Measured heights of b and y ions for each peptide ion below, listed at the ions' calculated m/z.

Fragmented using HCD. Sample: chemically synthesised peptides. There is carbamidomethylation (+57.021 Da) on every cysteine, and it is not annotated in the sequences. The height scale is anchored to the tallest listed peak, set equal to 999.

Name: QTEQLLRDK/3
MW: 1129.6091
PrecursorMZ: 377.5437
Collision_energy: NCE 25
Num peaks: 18
147.113 339 y1
209.624 119 y3(2+)
230.114 51 b2
262.140 119 y2
266.166 508 y4(2+)
322.708 880 y5(2+)
359.156 169 b3
386.737 626 y6(2+)
418.241 542 y3
435.246 34 b7(2+)
451.259 999 y7(2+)
487.215 34 b4
492.759 491 b8(2+)
501.783 593 y8(2+)
531.325 948 y4
644.409 474 y5
772.468 169 y6
901.510 17 y7

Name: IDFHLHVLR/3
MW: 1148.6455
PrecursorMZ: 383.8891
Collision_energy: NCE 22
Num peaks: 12
175.119 20 y1
229.118 60 b2
262.669 20 y4(2+)
288.203 20 y2
319.211 10 y5(2+)
387.271 50 y3
387.740 180 y6(2+)
461.275 370 y7(2+)
513.246 30 b4
518.788 999 y8(2+)
524.330 110 y4
637.414 100 y5

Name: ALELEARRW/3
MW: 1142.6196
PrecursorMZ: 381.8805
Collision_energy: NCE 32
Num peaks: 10
185.128 90 b2
205.097 40 y1
294.672 260 y4(2+)
359.193 30 y5(2+)
361.198 50 y2
415.735 320 y6(2+)
480.257 999 y7(2+)
536.799 340 y8(2+)
588.336 10 y4
717.379 20 y5

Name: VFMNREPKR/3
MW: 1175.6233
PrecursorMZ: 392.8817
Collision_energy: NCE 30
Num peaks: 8
175.119 160 y1
200.637 20 y3(2+)
247.144 20 b2
400.230 40 y6(2+)
400.267 50 y3
465.751 639 y7(2+)
529.309 20 y4
539.285 999 y8(2+)

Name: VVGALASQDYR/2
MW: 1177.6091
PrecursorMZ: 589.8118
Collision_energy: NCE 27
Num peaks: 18
175.119 20 y1
199.144 300 b2
256.166 170 b3
327.203 140 b4
338.182 150 y2
426.714 20 y7(2+)
440.287 60 b5
453.209 30 y3
490.743 20 y9(2+)
511.324 30 b6
540.278 50 y10(2+)
581.268 60 y4
668.300 310 y5
739.337 549 y6
852.421 360 y7
923.458 70 y8
980.480 999 y9
1079.548 40 y10

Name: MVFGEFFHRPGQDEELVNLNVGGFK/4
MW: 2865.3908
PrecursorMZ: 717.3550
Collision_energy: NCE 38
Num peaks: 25
147.113 436 y1
231.116 647 b2
254.150 42 y5(2+)
294.181 352 y2
351.203 295 y3
378.185 70 b3
408.224 999 y4
435.206 70 b4
507.293 563 y5
564.249 70 b5
621.336 760 y6
711.317 98 b6
734.420 394 y7
774.856 394 b13(2+)
820.399 113 b21(3+)
839.378 310 b14(2+)
848.462 802 y8
879.435 56 y23(3+)
903.899 703 b15(2+)
960.441 239 b16(2+)
995.444 84 b8
1060.615 42 y10
1123.539 42 b19(2+)
1151.546 211 b9
1189.658 42 y11

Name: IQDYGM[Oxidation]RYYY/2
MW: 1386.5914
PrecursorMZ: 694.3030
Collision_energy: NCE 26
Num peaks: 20
182.081 80 y1
242.150 410 b2
345.145 130 y2
357.177 220 b3
440.703 20 b7(2+)
516.218 10 y7(2+)
520.240 20 b4
522.234 120 b8(2+)
603.766 110 b9(2+)
637.761 120 y9(2+)
664.309 60 y4
724.297 10 b6
811.344 40 y5
868.366 260 y6
880.398 30 b7
1031.429 290 y7
1043.462 150 b8
1146.456 999 y8
1206.525 50 b9
1274.515 120 y9